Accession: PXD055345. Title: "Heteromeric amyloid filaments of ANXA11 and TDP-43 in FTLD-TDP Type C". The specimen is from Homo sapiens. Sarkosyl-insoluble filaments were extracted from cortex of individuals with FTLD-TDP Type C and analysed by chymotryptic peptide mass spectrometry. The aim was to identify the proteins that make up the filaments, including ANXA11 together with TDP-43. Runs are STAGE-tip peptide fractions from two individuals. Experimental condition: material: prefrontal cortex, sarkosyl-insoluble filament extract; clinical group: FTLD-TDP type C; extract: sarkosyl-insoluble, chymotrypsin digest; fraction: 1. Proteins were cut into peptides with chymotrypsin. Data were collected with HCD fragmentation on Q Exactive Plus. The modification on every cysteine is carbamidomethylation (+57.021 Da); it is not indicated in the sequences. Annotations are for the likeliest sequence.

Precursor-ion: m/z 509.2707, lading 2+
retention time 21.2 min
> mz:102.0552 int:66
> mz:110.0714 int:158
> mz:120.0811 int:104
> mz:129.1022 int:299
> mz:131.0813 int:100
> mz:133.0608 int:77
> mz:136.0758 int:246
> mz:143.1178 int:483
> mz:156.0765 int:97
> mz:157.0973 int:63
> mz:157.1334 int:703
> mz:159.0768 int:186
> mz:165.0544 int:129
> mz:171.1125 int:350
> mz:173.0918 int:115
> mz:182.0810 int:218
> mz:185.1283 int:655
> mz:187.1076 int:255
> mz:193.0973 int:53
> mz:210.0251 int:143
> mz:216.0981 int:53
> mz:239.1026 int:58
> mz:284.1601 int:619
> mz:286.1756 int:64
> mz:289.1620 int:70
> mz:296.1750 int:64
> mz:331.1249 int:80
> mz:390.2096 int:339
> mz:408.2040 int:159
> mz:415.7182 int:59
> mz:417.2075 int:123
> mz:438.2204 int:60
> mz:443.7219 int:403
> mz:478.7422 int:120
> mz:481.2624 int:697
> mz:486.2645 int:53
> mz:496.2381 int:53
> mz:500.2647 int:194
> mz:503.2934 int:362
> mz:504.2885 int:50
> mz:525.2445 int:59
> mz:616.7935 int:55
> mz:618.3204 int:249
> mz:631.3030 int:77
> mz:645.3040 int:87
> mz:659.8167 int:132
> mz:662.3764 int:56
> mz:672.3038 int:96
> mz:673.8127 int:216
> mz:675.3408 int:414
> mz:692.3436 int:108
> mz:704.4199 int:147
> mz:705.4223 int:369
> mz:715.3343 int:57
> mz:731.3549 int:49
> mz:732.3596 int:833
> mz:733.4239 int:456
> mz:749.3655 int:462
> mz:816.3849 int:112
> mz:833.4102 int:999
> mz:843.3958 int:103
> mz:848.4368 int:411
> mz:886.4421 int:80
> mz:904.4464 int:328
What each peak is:
| m/z | ion |
|---|---|
| 133.0608 | y1 |
| 289.1620 | y2 |
| 390.2096 | y3 |
| 503.2934 | y4 |
| 618.3204 | y5 |
| 675.3408 | y6 |
| 732.3596 | y7 |
| 833.4102 | y8 |
| 417.2075 | y8²⁺ |
| 904.4464 | y9 |
| 185.1283 | b2 |
| 286.1756 | b3 |
| 486.2645 | y4-NH3 |
| 715.3343 | y7-NH3 |
| 816.3849 | y8-NH3 |
| 408.2040 | y8-H2O²⁺ |
| 886.4421 | y9-H2O |
| 443.7219 | y9-H2O²⁺ |
| 157.1334 | a2 |
| 500.2647 | precursor-H2O²⁺ |
| 131.0813 | internal TG-CO |
| 159.0768 | internal TG |
| 173.0918 | internal AT |
| 216.0981 | internal TGG |
| 331.1249 | internal TGGD |
Top hit: LATGGDITRN
Certainty: near certain
Modified residues: none
Molecular formula: C41H72N14O16
Intensity explained: 48%
Bond coverage: 9 of 9
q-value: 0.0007
Protein's organism: Homo sapiens
Neutral mass: 1016.527 Da
Termini: one end was not made by the enzyme